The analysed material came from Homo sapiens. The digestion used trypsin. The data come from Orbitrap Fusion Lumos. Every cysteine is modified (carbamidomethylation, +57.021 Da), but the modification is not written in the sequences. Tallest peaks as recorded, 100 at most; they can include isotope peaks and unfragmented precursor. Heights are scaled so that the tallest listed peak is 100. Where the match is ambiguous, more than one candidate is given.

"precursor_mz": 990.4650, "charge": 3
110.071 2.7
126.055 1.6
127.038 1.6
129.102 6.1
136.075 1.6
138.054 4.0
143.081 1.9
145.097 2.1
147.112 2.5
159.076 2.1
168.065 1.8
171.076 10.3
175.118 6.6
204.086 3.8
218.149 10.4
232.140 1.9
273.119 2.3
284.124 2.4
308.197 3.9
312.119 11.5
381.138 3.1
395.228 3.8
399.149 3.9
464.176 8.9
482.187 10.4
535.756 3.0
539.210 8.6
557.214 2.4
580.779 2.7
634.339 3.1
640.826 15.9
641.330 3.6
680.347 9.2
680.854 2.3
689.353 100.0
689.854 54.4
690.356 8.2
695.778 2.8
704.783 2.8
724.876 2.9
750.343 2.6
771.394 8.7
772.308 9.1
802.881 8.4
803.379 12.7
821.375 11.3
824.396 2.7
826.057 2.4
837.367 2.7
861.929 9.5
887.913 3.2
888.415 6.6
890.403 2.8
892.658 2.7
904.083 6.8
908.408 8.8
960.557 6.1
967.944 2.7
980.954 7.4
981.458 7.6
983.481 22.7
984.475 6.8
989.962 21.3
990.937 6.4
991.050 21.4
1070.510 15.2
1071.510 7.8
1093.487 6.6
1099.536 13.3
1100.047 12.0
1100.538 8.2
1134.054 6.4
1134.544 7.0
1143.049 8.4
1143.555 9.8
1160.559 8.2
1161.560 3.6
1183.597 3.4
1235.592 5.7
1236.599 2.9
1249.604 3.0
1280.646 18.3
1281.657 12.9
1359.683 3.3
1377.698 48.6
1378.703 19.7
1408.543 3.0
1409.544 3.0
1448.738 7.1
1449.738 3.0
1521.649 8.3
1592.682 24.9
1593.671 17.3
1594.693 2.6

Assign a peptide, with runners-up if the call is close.
[-17.0265]-QEASTGQSPEDHASLAPPLSPDHSSLEAK
Confidence: firm

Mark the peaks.
147.112 (y1+), 218.149 (y2+), 634.339 (y6+), 771.394 (y7+), 983.481 (y9+), 1070.510 (y10+), 535.756 (y10++), 1183.597 (y11+), 1280.646 (y12+), 640.826 (y12++), 1377.698 (y13+), 689.353 (y13++), 1448.738 (y14+), 724.876 (y14++), 1099.536 (y21++), 1143.049 (y22++), 1235.592 (y24++), 312.119 (b3+), 399.149 (b4+), 557.214 (b6+), 772.308 (b8+), 1408.543 (b14+), 704.783 (b14++), 1521.649 (b15+), 1592.682 (b16+), 129.102 (y1-H2O+), 1359.683 (y13-H2O+), 680.347 (y13-H2O++), 1134.054 (y22-H2O++), 381.138 (b4-H2O+), 482.187 (b5-H2O+), 539.210 (b6-H2O+), 695.778 (b14-H2O++), 284.124 (a3+), 159.076 (int AS), 273.119 (int GQS), 308.197 (int PPL), 395.228 (int PPLS), 110.071 (imm. H), 641.330 (y12++ isotope), 680.854 (y13-H2O++ isotope), 689.854 (y13++ isotope), 690.356 (y13++ 2nd isotope), 984.475 (y9+ isotope), 1071.510 (y10+ isotope), 1100.047 (y21++ isotope), 1143.555 (y22++ isotope), 1281.657 (y12+ isotope), 1378.703 (y13+ isotope), 1409.544 (b14+ isotope), 1449.738 (y14+ isotope)

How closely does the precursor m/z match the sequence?
The theoretical m/z is 990.4635, which gives an error of +1.5 ppm.

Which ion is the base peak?
The peak at m/z 689.353 is y13++: the last 13 residues (PPLSPDHSSLEAK), charge 2+.